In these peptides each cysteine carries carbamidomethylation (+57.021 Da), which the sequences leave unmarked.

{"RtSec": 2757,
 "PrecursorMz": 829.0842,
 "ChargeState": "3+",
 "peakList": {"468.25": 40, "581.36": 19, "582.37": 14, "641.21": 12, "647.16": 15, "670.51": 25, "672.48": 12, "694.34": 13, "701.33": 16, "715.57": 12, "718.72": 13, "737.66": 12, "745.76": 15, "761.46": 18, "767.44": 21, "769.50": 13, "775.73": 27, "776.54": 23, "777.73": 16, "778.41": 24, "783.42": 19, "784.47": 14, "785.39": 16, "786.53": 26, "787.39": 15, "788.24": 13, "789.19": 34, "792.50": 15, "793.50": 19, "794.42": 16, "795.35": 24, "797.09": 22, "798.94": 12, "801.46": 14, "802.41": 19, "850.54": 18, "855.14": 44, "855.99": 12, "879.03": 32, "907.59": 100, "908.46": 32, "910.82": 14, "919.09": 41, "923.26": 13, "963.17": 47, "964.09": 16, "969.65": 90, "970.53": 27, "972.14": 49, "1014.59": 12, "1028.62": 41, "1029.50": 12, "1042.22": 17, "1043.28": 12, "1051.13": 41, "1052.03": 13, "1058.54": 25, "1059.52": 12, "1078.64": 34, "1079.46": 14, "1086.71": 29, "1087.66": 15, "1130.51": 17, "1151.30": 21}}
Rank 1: ALEAYTQAM[Oxidation]QYNSSLKPTSPIR - fairly high, 90%
Modifications: oxidation on M9
Formula: C108H173N29O36S
Monoisotopic mass: 2484.2319 Da
Intensity explained: 19%
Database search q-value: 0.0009
Taxon: Trypanosoma cruzi
Peak assignments: y6+ (670.51), y15++ (855.14), y16++ (919.09), y17++ (969.65), y18++ or b19++ (1051.13), y19++ (1086.71), y20++ (1151.30)

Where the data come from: organism=Trypanosoma cruzi Dm28c. Recorded for this sample: strain: Dm28c; genotype: wild type. enzyme=trypsin. Instrument used: LTQ Orbitrap XL ETD. Fragment tolerance: 0.5 m/z.